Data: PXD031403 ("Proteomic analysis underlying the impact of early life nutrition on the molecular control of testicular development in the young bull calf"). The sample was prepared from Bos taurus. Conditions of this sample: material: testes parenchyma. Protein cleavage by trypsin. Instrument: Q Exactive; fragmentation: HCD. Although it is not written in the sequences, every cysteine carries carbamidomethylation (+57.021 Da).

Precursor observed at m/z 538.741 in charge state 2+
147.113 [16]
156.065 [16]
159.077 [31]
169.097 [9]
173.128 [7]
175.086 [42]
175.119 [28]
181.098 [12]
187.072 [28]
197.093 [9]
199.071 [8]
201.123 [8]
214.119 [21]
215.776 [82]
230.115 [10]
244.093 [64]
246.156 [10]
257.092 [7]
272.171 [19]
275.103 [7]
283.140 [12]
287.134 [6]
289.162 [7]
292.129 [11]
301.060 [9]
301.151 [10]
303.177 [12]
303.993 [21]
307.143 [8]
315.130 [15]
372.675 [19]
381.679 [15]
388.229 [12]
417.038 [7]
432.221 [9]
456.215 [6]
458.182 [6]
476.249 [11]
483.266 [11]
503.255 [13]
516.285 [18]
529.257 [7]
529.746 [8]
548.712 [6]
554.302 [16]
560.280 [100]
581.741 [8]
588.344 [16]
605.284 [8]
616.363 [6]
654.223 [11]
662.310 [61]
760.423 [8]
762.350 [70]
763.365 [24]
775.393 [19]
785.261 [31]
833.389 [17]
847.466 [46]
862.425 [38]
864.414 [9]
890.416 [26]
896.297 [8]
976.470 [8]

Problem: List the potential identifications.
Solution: DAGAW(ox)GAEQR
Confidence: 90%

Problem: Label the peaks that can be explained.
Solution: {"175.119": "y1+", "303.177": "y2+", "432.221": "y3+", "503.255": "y4+", "560.280": "y5+", "762.350": "y6+", "381.679": "y6++", "833.389": "y7+", "890.416": "y8+", "187.072": "b2+", "244.093": "b3+", "315.130": "b4+", "372.675": "y6-H2O++", "159.077": "a2+", "287.134": "a4+"}